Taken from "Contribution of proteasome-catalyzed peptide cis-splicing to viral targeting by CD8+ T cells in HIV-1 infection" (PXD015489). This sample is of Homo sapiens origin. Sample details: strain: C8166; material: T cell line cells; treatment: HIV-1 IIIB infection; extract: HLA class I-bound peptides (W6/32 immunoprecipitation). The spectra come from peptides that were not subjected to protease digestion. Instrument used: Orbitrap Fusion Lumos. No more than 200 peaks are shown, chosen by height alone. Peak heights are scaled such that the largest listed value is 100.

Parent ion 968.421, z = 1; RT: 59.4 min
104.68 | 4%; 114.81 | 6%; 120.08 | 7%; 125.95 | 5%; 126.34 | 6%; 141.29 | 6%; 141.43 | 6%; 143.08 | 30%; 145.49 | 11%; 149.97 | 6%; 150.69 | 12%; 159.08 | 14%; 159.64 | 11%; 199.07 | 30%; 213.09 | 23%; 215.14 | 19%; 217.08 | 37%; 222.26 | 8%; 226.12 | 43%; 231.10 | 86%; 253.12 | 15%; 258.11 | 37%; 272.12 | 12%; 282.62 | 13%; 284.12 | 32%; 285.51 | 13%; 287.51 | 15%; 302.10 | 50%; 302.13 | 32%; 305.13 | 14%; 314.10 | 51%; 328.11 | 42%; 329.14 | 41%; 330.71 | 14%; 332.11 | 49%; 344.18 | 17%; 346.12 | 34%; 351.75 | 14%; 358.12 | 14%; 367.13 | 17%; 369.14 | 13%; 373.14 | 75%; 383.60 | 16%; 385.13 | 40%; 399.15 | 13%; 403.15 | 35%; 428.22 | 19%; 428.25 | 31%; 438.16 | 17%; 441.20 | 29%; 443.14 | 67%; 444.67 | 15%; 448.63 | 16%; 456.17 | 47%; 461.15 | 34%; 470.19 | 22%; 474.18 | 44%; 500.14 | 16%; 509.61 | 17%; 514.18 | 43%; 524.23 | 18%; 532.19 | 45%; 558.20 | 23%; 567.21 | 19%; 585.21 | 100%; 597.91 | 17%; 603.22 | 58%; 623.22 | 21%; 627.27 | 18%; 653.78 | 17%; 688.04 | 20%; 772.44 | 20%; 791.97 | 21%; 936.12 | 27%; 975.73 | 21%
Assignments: 253.12 y2, 143.08 b2, 258.11 b3, 373.14 b4, 474.18 b5, 603.22 b6, 456.17 b5-18, 585.21 b6-18, 302.10 internal ADD, 314.10 internal DDT-18, 328.11 internal DTE-18, 332.11 internal DDT, 344.18 internal TEI, 346.12 internal DTE, 403.15 internal ADDT, 461.15 internal DDTE, 120.08 immonium F
Best hit: AADDTEISF (prob. 95%)
PTMs: none
Chemical formula: C41H61N9O18
Calculated monoisotopic mass: 967.4135 Da
Matched intensity: 37%
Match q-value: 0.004
From protein: Drebrin-like protein (DBNL, Q9UJU6)
Residues: 384-392
Protein's organism: Homo sapiens
Stretches of unproven order: S8-F9